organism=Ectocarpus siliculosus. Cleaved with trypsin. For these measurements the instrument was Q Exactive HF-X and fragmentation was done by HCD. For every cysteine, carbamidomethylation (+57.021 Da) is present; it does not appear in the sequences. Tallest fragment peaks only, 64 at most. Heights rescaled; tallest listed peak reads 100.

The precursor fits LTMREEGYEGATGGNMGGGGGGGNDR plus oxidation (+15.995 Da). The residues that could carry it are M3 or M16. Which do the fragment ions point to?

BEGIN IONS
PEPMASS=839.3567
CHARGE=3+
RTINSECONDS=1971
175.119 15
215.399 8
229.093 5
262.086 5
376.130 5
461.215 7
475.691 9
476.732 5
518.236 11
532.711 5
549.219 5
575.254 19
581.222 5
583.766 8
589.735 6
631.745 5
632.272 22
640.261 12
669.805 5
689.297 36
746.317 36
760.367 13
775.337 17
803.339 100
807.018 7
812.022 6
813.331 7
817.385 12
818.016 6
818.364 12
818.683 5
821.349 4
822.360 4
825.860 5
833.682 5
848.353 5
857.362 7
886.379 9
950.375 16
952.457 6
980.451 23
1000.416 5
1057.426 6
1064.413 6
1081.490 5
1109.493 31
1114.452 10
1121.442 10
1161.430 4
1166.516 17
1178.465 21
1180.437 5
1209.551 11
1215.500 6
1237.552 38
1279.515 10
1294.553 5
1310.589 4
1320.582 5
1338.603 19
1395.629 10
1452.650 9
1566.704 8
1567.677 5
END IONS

M16 fits b8 at 980.451, b9 at 1109.493 and b11 at 1237.552; the alternative, M3, fails to. The modification is located at M16, i.e. LTMREEGYEGATGGNM[Oxidation]GGGGGGGNDR.

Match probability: 0.99
Identified fragments:
m/z 175.12: y1
m/z 461.22: y4
m/z 518.24: y5
m/z 575.25: y6
m/z 632.27: y7
m/z 689.30: y8
m/z 746.32: y9
m/z 803.34: y10
m/z 950.38: y11
m/z 475.69: y11^2+
m/z 1064.41: y12
m/z 532.71: y12^2+
m/z 1121.44: y13
m/z 1178.47: y14
m/z 589.74: y14^2+
m/z 1279.52: y15
m/z 640.26: y15^2+
m/z 760.37: b6
m/z 817.39: b7
m/z 980.45: b8
m/z 1109.49: b9
m/z 1166.52: b10
m/z 583.77: b10^2+
m/z 1237.55: b11
m/z 1338.60: b12
m/z 669.81: b12^2+
m/z 1395.63: b13
m/z 1452.65: b14
m/z 1566.70: b15
m/z 857.36: b16^2+
m/z 886.38: y11-64
m/z 1000.42: y12-64
m/z 1161.43: y14-17
m/z 581.22: y14-17^2+
m/z 631.75: y15-17^2+
m/z 1320.58: b12-18
m/z 775.34: b15-17^2+
m/z 848.35: b16-18^2+
m/z 952.46: a8
m/z 833.68: parent-17^3+
m/z 229.09: GGN internal
m/z 262.09: NM[Oxidation] internal
m/z 376.13: GGNM[Oxidation] internal